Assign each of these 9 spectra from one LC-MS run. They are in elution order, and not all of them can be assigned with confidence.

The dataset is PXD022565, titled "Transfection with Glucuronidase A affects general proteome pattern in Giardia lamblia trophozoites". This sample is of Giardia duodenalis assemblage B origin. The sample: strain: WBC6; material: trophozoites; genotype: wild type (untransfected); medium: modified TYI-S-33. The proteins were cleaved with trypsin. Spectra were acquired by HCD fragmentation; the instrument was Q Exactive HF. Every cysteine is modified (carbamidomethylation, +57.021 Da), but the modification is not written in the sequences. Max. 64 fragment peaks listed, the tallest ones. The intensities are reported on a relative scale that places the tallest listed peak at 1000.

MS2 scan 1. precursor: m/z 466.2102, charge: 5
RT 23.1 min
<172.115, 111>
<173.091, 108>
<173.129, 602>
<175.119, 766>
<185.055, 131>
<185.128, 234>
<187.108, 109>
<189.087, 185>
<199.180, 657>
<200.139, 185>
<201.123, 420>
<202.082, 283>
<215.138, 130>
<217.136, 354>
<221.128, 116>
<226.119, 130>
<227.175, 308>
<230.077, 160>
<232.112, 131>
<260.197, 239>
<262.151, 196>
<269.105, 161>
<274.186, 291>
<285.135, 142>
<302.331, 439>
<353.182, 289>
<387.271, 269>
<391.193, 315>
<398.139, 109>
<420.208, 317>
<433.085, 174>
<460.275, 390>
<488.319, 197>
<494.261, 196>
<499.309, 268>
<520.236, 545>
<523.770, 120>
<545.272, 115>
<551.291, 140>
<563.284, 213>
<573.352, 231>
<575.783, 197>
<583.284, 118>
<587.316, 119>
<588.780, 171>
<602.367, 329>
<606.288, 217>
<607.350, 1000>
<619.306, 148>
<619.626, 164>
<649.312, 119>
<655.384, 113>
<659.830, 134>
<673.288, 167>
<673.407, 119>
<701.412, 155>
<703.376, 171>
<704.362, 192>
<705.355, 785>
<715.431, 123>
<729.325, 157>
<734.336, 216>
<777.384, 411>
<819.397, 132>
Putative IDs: {"SNMHHYVCFHCNHNTLVR as its M+1 isotope": "high, 99%"}
Calculated monoisotopic mass: 2325.0102 Da
Intensity explained: 18%
Residues whose order the peaks leave open: S1-N2, M3-H4, H5-V7, H10-H13
Interpreted peaks: y1 at 175.119, y2 at 274.186, y3 at 387.271, y4 at 488.319, y5 at 602.367, y9^2 at 575.783, y10^2 at 649.312, y11^2 at 729.325, y14^3 at 619.626, b2 at 202.082, b2-NH3 at 185.055

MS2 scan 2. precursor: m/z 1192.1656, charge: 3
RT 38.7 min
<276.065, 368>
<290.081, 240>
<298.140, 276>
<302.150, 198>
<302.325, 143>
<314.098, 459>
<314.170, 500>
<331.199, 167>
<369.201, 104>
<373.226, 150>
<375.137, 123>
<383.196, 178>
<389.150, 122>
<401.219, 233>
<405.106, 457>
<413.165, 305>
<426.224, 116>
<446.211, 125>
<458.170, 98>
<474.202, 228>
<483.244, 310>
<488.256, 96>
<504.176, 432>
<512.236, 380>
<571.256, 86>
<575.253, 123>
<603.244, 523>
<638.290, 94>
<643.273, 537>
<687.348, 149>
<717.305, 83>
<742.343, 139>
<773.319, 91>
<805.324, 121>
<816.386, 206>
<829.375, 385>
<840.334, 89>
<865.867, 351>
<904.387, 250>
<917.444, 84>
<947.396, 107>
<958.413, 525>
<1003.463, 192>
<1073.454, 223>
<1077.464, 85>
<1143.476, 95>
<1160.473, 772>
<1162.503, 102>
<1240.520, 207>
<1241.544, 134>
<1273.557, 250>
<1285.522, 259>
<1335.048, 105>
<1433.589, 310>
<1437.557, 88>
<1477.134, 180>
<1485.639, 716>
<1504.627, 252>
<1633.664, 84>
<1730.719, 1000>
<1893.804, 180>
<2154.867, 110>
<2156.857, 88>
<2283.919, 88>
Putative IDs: {"VVDCEPGFVSAQETCYPEACISDESVCGGHGR as its M+2 isotope": "high, 99%"}
Calculated monoisotopic mass: 3571.4749 Da
Intensity explained: 76%
Residues whose order the peaks leave open: V1-D3, P6-F8, S10-Q12, T14-C15, H30-R32
Interpreted peaks: y3 at 369.201, y4 at 426.224, y5 at 483.244, y6 at 643.273, y7 at 742.343, y8 at 829.375, y9 at 958.413, y10 at 1073.454, y11 at 1160.473, y12 at 1273.557, y13 at 1433.589, y13^2 at 717.305, y14 at 1504.627, y15 at 1633.664, y16 at 1730.719, y16^2 at 865.867, y17 at 1893.804, y17^2 at 947.396, y19 at 2154.867, y20 at 2283.919, y23^2 at 1285.522, y24^2 at 1335.048, y27^2 at 1485.639, b3 at 314.170, b4 at 474.202, b5 at 603.244, b8 at 904.387, b9 at 1003.463, y27-NH3^2 at 1477.134, a4 at 446.211, a5 at 575.253, int DC at 276.065, int CE at 290.081, int PEA at 298.140, int PGF at 302.150, int VDC at 375.137, int PGFV at 401.219, int DCE at 405.106, int PEAC at 458.170, int VDCE at 504.176, int PEACI at 571.256

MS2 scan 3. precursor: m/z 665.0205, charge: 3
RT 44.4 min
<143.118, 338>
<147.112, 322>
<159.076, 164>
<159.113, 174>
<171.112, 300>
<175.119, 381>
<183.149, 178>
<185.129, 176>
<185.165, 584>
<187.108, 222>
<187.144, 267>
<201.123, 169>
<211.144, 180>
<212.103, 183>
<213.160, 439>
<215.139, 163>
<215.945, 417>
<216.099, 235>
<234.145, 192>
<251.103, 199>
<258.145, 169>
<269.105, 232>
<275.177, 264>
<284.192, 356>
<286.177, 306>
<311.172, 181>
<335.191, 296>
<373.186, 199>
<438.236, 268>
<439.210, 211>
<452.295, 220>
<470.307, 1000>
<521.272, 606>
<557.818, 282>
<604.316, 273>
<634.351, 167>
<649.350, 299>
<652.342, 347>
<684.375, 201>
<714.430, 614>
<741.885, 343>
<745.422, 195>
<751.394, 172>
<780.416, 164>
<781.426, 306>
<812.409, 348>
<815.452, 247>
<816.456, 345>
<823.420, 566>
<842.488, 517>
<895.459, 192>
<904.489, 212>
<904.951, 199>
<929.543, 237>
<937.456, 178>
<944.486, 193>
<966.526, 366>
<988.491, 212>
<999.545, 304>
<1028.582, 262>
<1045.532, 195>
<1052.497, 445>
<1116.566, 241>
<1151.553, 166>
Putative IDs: {"MHVAPIYTISVQTIYQK as its M+1 isotope": "medium, 75%"}
Interpreted peaks: y1 at 147.112, y3 at 438.236, y6 at 780.416, y8 at 966.526, b2 at 269.105, b4 at 439.210, b6 at 649.350, b7 at 812.409, y2-NH3 at 258.145, y5-H2O at 634.351, b8-H2O at 895.459, y6 isotope at 781.426

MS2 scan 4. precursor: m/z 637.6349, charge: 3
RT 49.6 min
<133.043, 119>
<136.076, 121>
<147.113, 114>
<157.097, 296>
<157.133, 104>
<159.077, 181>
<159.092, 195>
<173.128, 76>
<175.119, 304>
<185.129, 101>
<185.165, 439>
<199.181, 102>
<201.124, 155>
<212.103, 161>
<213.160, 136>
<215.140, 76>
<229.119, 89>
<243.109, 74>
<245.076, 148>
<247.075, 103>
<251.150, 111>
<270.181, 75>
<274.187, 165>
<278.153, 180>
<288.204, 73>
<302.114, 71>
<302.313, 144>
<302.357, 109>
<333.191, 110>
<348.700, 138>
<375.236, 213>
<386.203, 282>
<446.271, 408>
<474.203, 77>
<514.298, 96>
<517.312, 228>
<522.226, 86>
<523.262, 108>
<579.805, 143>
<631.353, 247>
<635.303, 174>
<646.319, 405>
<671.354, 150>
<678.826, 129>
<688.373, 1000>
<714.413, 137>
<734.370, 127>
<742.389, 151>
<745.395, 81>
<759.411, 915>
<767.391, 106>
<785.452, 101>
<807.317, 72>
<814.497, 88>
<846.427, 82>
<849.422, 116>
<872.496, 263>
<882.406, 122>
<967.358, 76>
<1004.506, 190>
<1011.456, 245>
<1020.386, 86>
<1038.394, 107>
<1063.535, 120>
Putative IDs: {"ASADWFECALAGNAASIR as its M+1 isotope": "high, 99%"}
Calculated monoisotopic mass: 1908.8788 Da
Intensity explained: 49%
Residues whose order the peaks leave open: A1-S2, A3-C8
Interpreted peaks: y1 at 175.119, y2 at 288.204, y3 at 375.236, y4 at 446.271, y5 at 517.312, y6 at 631.353, y7 at 688.373, y8 at 759.411, y9 at 872.496, b2 at 159.077, b8 at 967.358, b9 at 1038.394, y7-NH3 at 671.354, y8-NH3 at 742.389, b3-H2O at 212.103, b9-H2O at 1020.386, int AL-CO at 157.133, int SI-CO at 173.128, int AL at 185.129, int SI at 201.124, int AGN at 243.109, int DW at 302.114, int ECAL at 474.203, C(cam) immonium at 133.043, W immonium at 159.092

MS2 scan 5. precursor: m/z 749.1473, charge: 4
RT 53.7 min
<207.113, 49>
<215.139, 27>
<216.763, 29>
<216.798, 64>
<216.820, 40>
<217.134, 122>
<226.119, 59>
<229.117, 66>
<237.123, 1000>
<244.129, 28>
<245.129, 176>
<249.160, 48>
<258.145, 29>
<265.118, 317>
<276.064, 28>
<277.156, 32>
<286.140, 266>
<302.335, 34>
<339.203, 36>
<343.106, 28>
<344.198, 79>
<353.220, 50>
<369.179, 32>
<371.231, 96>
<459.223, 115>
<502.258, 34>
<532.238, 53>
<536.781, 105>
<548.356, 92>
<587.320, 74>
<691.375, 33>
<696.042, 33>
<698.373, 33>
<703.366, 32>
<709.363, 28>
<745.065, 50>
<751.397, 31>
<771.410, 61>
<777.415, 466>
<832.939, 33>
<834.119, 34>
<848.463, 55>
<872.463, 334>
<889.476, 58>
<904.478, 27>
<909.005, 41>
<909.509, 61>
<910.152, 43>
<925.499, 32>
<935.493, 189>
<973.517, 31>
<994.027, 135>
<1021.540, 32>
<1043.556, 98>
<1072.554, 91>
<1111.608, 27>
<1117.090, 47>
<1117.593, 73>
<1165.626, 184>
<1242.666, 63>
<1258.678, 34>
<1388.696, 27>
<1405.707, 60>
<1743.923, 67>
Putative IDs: {"TYIDGLPFVDKPQIYGLHSNADILFR as its M+1 isotope": "high, 99%"}
Calculated monoisotopic mass: 2991.5494 Da
Intensity explained: 82%
Source protein: Dynein heavy chain/ gamma chain/ flagellar outer arm (QR46_1242, A0A132NXF1)
Protein's organism: Giardia duodenalis
Residues whose order the peaks leave open: T1-Y2, I3-D4, G5-L6, D10-K11, P12-I14, N20-D22, I23-R26
Interpreted peaks: y4 at 548.356, y7 at 848.463, y8 at 935.493, y9 at 1072.554, y9^2 at 536.781, y11 at 1242.666, y12 at 1405.707, y12^2 at 703.366, y15 at 1743.923, y15^2 at 872.463, y17^2 at 994.027, y18^2 at 1043.556, y18^3 at 696.042, y19^2 at 1117.090, y19^3 at 745.065, y20^2 at 1165.626, y20^3 at 777.415, y22^3 at 834.119, y24^3 at 910.152, b2 at 265.118, b16^2 at 904.478, y12-NH3 at 1388.696, y13-NH3^2 at 751.397, b5-H2O at 532.238, a2 at 237.123, int PF-CO at 217.134, int PQ at 226.119, int ID at 229.117, int DK at 244.129, int PF at 245.129, int YI-CO at 249.160, int YI at 277.156, int IDG at 286.140, int PQI at 339.203, int PFV at 344.198, int PFVD at 459.223, int PFVDK at 587.320, y19^2 isotope at 1117.593

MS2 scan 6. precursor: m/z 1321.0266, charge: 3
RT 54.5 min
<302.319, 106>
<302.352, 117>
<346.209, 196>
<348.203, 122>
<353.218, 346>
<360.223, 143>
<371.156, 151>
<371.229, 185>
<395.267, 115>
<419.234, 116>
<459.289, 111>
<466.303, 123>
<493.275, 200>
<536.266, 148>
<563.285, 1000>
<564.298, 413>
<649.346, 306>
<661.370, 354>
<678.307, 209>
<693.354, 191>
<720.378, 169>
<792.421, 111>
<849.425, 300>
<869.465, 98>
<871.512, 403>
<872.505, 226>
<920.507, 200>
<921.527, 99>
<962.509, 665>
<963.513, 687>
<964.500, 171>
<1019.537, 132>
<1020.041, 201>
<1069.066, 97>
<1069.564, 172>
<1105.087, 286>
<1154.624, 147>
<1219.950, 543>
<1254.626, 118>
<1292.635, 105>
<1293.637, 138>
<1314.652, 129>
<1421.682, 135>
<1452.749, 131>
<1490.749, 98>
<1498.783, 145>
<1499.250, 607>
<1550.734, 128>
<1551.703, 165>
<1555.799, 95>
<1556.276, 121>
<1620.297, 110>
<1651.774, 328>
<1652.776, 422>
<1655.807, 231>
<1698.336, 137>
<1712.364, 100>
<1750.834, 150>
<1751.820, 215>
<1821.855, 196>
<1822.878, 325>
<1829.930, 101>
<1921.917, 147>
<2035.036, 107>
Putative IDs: {"GMIPHLAELPTKYPN[Deamidated]VYLVAVTEEEQDKVEAFAQK as its M+2 isotope": "fairly high, 90%"}
Calculated monoisotopic mass: 3958.0074 Da
Intensity explained: 57%
Residues whose order the peaks leave open: G1-I3, P4-H5, P10-Y13, P14-Y17, E25-D27, A33-K35
Interpreted peaks: y3 at 346.209, y4 at 493.275, y6 at 693.354, y7 at 792.421, y8 at 920.507, y11 at 1292.635, y12 at 1421.682, y13 at 1550.734, y14 at 1651.774, y15 at 1750.834, y16 at 1821.855, y22^2 at 1254.626, y26^2 at 1499.250, y27^2 at 1555.799, y28^2 at 1620.297, y29^2 at 1655.807, y30^2 at 1712.364, y32^3 at 1219.950, b5 at 536.266, b6 at 649.346, b7 at 720.378, b8 at 849.425, b9 at 962.509, b17^2 at 963.513, b18^2 at 1020.041, b19^2 at 1069.564, b20^2 at 1105.087, b21^2 at 1154.624, b30^2 at 1698.336, y26-NH3^2 at 1490.749, precursor-NH3^3 at 1314.652, int IPH at 348.203, int VAVT at 371.229, y11 isotope at 1293.637, y14 isotope at 1652.776

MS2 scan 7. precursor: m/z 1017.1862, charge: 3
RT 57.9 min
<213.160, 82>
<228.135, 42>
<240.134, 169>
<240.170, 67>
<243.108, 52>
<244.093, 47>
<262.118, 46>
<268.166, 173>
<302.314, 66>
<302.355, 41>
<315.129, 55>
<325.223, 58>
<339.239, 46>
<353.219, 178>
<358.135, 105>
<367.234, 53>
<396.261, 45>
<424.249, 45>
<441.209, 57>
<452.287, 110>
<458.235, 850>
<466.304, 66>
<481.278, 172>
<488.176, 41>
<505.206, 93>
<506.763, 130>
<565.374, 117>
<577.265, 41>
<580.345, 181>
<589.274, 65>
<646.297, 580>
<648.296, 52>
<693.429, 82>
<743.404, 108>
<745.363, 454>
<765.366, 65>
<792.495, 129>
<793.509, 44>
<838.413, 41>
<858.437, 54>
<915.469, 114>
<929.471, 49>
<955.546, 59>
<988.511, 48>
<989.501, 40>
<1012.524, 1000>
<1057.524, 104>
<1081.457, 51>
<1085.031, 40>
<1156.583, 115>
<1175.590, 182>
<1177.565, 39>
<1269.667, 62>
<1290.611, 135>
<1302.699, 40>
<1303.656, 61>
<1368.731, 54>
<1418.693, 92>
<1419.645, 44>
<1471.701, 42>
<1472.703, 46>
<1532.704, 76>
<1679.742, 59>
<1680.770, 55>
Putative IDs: {"LVPAAIQVYGEQVFNQDYPGIVGMPADR as its M+2 isotope": "fairly high, 95%"}
Calculated monoisotopic mass: 3046.5222 Da
Intensity explained: 78%
Residues whose order the peaks leave open: L1-V2, P3-A5, G10-Q12, P25-R28
Interpreted peaks: y4 at 458.235, y5 at 589.274, y6 at 646.297, y7 at 745.363, y8 at 858.437, y9 at 915.469, y10 at 1012.524, y10^2 at 506.763, y11 at 1175.590, y12 at 1290.611, y13 at 1418.693, y14 at 1532.704, b2 at 213.160, b5 at 452.287, b6 at 565.374, b7 at 693.429, b8 at 792.495, b9 at 955.546, b12 at 1269.667, b13 at 1368.731, y4-NH3 at 441.209, int QV at 228.135, int PAA at 240.134, int NQ at 243.108, int QD at 244.093, int FN at 262.118, int VPA at 268.166, int GEQ at 315.129, int PAAI at 353.219, int NQD at 358.135, int PGIV at 367.234, int PAAIQ at 481.278, int FNQD at 505.206, int PAAIQV at 580.345

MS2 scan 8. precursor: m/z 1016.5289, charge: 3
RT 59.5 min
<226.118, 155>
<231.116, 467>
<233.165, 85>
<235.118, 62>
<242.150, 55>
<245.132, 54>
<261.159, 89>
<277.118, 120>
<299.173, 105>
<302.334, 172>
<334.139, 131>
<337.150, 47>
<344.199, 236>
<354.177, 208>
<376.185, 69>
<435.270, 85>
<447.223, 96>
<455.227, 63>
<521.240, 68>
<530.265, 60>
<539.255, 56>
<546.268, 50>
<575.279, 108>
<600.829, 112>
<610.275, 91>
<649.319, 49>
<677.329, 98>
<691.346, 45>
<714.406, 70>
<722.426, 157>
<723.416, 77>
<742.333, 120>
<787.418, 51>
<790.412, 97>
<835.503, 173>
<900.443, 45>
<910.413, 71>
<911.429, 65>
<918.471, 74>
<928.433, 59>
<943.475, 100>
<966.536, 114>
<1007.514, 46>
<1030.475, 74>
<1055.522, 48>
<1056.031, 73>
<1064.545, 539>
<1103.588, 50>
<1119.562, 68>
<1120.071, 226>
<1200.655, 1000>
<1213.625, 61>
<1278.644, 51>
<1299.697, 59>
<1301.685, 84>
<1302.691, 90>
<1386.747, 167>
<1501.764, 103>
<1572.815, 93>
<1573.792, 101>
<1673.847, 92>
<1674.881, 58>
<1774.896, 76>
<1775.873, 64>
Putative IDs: {"VMIFEGLQPQQTTADSVPHMISTVFIR as its M+2 isotope": "high, 99%"}
Calculated monoisotopic mass: 3044.5463 Da
Intensity explained: 73%
Residues whose order the peaks leave open: V1-M2, F4-E5, P9-Q11, S16-V17, S22-V24, F25-R27
Interpreted peaks: y3 at 435.270, y6 at 722.426, y7 at 835.503, y8 at 966.536, y9 at 1103.588, y10 at 1200.655, y10^2 at 600.829, y12 at 1386.747, y13 at 1501.764, y14 at 1572.815, y15 at 1673.847, y16 at 1774.896, y19^2 at 1064.545, y22^2 at 1213.625, b2 at 231.116, b3 at 344.199, b6 at 677.329, b7 at 790.412, b8 at 918.471, y17-NH3^2 at 943.475, y18-NH3^2 at 1007.514, y19-H2O^2 at 1055.522, y19-NH3^2 at 1056.031, y20-H2O^2 at 1119.562, y20-NH3^2 at 1120.071, int QP at 226.118, int IF-CO at 233.165, int PH at 235.118, int LQ at 242.150, int MI at 245.132, int IF at 261.159, int FE at 277.118, int FEG at 334.139, int QPQ at 354.177, int IFEG at 447.223, int MIFE at 521.240

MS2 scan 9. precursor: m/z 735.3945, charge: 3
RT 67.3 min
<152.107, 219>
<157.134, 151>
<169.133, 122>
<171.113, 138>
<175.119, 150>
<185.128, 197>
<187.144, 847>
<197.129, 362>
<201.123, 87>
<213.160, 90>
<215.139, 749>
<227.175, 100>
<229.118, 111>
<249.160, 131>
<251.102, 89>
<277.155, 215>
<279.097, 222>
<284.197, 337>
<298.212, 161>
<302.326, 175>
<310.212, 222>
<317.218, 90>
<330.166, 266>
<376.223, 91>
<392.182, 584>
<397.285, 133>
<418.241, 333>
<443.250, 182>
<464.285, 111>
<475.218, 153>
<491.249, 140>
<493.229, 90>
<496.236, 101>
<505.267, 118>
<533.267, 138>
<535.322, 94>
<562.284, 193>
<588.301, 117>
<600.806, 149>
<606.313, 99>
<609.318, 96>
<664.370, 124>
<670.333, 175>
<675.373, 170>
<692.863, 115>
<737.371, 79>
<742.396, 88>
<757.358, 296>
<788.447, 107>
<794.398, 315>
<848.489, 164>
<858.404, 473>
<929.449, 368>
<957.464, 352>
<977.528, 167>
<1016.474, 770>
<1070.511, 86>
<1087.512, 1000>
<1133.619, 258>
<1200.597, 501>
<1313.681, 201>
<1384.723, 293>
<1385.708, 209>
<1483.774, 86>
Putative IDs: {"LTLDYLVALLASATSHDATAR as its M+2 isotope": "high, 99%"}
Calculated monoisotopic mass: 2201.1692 Da
Intensity explained: 76%
Residues whose order the peaks leave open: L1-T2, L3-D4, A18-A20
Interpreted peaks: y1 at 175.119, y4 at 418.241, y5 at 533.267, y6 at 670.333, y7 at 757.358, y8 at 858.404, y9 at 929.449, y10 at 1016.474, y11 at 1087.512, y12 at 1200.597, y12^2 at 600.806, y13 at 1313.681, y14 at 1384.723, y14^2 at 692.863, y15 at 1483.774, y15^2 at 742.396, b2 at 215.139, b4 at 443.250, b5 at 606.313, b2-H2O at 197.129, b3-H2O at 310.212, b5-H2O at 588.301, a2 at 187.144, int AL-CO at 157.134, int VA at 171.113, int AL at 185.128, int LD-CO at 201.123, int LV at 213.160, int LL at 227.175, int LD at 229.118, int YL-CO at 249.160, int DY-CO at 251.102, int YL at 277.155, int DY at 279.097, int LVA at 284.197, int ALL at 298.212, int TLD at 330.166, int YLV at 376.223, int LDY at 392.182, int DYLV at 491.249, int TLDY at 493.229, int LDYL at 505.267